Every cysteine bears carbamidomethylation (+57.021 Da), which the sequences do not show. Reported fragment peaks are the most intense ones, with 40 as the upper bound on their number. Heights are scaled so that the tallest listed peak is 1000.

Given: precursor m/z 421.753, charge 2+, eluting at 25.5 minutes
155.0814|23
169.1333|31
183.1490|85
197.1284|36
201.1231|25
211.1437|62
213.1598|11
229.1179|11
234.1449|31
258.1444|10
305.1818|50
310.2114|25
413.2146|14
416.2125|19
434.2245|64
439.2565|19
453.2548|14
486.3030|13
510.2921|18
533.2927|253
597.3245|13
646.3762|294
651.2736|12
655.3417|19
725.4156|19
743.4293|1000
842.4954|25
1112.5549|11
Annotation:
ion	m/z
a2	169.13
PL-CO internal	183.15
b2	197.13
VE-CO internal	201.12
PL internal	211.14
LV internal	213.16
VE internal	229.12
y2	234.14
y5-H2O^2	258.14
y3	305.18
b3	310.21
y4-H2O	416.21
y4	434.22
PLVE internal	439.26
PLVEA internal	510.29
y5	533.29
PLVEAS internal	597.32
y6	646.38
y7-H2O	725.42
y7	743.43
parent	842.50
Peptide: VPLVEASK
Chance of being right: 0.99
Other possibilities: -
Chemical formula: C38H67N9O12; Monoisotopic mass: 841.4909 Da; Share of listed intensity explained: 95%; Backbone bonds with an ion: 6 of 7; Protein match: Solute carrier family 2, facilitated glucose transporter member 3-like isoform X1 (LOC113092189, A0A6P6NXX9); Protein positions: 494-501; Order taken from the database: S7-K8

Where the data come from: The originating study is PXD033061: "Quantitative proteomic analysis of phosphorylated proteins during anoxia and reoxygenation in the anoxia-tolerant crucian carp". Sample from Carassius carassius. Brain tissue lysed, acetone-precipitated, reduced, alkylated and trypsin-digested; phosphopeptides enriched on TiO2; nano-LC C18 50 cm, 180 min gradient; Q Exactive data-dependent top-10 HCD, label-free quantitation. Recorded for this sample: material: brain; extract: phosphopeptides (TiO2 enrichment). Digestion enzyme: trypsin. Tandem mass spectra were obtained on Q Exactive.